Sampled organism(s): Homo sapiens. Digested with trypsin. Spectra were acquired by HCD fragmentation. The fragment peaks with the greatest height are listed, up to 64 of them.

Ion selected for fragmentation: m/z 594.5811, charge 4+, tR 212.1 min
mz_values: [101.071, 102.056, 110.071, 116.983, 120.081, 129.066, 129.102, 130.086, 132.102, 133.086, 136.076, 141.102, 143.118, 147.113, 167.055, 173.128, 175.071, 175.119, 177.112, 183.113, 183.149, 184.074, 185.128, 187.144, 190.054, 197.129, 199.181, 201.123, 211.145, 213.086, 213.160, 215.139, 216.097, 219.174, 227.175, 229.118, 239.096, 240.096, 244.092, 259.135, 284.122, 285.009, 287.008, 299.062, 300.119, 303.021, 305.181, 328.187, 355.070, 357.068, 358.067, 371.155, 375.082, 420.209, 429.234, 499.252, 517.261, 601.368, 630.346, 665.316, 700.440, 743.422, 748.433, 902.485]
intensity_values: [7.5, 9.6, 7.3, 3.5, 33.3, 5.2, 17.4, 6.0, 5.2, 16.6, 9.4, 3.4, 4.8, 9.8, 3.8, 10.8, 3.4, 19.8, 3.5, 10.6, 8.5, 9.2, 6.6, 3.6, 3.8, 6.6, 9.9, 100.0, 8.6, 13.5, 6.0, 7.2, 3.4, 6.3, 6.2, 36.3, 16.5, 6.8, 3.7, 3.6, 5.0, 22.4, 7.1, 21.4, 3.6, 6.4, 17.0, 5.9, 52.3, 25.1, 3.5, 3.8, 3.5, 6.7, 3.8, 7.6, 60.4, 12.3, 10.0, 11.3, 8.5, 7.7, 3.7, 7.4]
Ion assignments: 201.123 a2, 517.261 y5, 229.118 b2, 129.102 y1-H2O, 305.181 y3, 630.346 y6, 147.113 y1, 743.422 y7, 499.252 y5-H2O, 101.071 imm(Q), 110.071 imm(H), 420.209 y4, 130.086 y1-NH3, 328.187 b3, 371.155 internal PDSA, 429.234 b4, 300.119 internal PDS, 259.135 y5^2
Shortlist:
1) DIVTNN[Deamidated]GVIHLIDQVLIPDSAK - 65%
2) DIVTN[Deamidated]NGVIHLIDQVLIPDSAK - 10%
3) DIVTNNGVIHLIDQ[Deamidated]VLIPDSAK - 10%
From protein: Periostin (POSTN, Q15063)
Position in protein: 350-371
Observed mass: 2374.295 Da